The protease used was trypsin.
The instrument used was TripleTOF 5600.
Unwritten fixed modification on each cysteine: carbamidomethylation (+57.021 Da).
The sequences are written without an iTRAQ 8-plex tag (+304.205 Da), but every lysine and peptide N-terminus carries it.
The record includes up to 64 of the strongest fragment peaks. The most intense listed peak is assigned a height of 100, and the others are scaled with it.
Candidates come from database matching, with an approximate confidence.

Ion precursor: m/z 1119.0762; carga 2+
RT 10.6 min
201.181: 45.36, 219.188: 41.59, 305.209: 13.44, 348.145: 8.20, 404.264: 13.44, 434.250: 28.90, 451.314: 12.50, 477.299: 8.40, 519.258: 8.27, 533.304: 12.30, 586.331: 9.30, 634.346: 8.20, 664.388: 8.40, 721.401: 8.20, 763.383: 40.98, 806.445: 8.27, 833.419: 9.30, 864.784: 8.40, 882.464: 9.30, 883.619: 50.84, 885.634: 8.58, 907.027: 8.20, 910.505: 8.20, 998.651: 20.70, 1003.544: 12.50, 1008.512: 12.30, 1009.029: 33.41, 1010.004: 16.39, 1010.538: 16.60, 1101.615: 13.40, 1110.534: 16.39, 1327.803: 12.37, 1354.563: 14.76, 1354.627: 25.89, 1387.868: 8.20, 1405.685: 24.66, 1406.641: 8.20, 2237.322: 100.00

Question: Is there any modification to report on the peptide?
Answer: No.

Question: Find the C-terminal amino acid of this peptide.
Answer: Lysine, symbol K.

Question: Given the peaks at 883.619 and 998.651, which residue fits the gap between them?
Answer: The residue mass of aspartate (D) is 115.027, which matches the gap of 115.032.

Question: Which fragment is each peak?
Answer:
- b(1), 434.250
- y(1), 451.314
- a(2), 477.299
- b(3), 634.346
- y(6)++, 664.388
- b(4), 763.383
- y(2), 883.619
- y(3), 998.651
- b(7), 1110.534

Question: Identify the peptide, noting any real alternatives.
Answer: EAEEFAEEDKK
Posterior probability: 99%

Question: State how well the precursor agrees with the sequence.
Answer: Calc. m/z 1119.1068, error -27.4 ppm.

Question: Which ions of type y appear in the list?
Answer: y1, y2, y3 and y6.